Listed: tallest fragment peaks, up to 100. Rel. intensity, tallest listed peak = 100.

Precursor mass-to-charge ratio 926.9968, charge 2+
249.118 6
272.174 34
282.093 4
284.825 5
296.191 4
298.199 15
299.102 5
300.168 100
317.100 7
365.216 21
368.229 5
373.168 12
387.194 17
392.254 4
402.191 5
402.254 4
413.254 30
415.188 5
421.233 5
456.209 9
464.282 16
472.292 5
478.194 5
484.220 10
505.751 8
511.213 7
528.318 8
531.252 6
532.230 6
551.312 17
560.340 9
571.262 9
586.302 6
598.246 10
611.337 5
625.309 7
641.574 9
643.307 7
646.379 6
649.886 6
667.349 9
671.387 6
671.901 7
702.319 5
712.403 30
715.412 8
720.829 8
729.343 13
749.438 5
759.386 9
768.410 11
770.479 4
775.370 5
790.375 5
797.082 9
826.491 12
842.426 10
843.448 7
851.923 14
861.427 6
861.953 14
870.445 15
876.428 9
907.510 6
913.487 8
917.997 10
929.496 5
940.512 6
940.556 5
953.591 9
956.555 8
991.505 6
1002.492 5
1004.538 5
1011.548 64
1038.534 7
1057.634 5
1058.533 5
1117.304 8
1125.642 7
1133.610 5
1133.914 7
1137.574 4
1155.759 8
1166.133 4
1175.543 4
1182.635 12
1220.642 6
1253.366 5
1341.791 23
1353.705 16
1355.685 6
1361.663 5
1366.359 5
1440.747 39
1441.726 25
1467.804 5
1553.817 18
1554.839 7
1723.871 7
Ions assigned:
365.216	y3 +FAK
464.282	y4 +V
712.403	y6 +FT
940.512	y8 +DI
1011.548	y9 +A
1353.705	y13
1440.747	y14 +S
1553.817	y15 +I
870.445	y16^2 +W
300.168	b2 +IW
413.254	b3 +I
729.343	b7
842.426	b8 +L
913.487	b9 +A
611.337	y12-NH3^2
768.410	y15-H2O^2
861.953	y16-NH3^2
272.174	a2
917.997	precursor-H2O^2
373.168	internal ISN[Deamidated]G
Best hit: IWISN[Deamidated]GGLADIFTVFAK [0.65]
Precursor neutral mass: 1851.979 Da

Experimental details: Taxon: Mus musculus. Sample conditions: material: sperm from caudal epididymis; time: 8 weeks old; multiplexed genotypes: Tmem232 knockout and wild type. Cleavage enzyme: trypsin. Instrument | timsTOF Pro. Where isotope peaks gave a fragment's charge, it was converted to its singly charged m/z.